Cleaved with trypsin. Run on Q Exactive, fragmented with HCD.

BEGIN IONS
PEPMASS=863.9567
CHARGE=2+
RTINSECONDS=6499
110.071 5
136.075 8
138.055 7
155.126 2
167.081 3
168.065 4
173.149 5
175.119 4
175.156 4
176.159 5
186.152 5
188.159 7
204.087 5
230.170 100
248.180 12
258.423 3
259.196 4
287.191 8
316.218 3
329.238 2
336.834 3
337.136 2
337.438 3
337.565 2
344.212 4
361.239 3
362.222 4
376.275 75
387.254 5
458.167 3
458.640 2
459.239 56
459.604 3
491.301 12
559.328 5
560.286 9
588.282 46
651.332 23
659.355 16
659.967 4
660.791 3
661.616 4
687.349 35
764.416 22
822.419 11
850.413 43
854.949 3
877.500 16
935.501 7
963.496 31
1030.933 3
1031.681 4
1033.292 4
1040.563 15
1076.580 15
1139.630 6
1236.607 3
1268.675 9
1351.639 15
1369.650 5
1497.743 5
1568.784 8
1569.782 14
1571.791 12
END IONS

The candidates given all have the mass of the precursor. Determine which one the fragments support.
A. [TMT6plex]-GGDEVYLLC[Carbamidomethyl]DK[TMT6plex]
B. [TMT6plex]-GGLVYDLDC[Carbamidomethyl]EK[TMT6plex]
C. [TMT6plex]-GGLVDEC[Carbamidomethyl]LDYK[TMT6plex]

A - [TMT6plex]-GGDEVYLLC[Carbamidomethyl]DK[TMT6plex]. How many b and y ions match? 18 for A, 4 for B and 4 for C.

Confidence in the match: near certain
Matched peaks:
- imm. Y, 136.075
- cleaved tag, 230.170
- a1, 259.196
- b1, 287.191
- a2, 316.218
- b2, 344.212
- y1, 376.275
- b3, 459.239
- y2, 491.301
- a4, 560.286
- b4, 588.282
- y3, 651.332
- a5, 659.355
- b5, 687.349
- y4, 764.416
- a6, 822.419
- b6, 850.413
- precursor-H2O 2+, 854.949
- y5, 877.500
- a7, 935.501
- b7, 963.496
- y6, 1040.563
- b8, 1076.580
- y7, 1139.630
- b9, 1236.607
- y8, 1268.675
- b10, 1351.639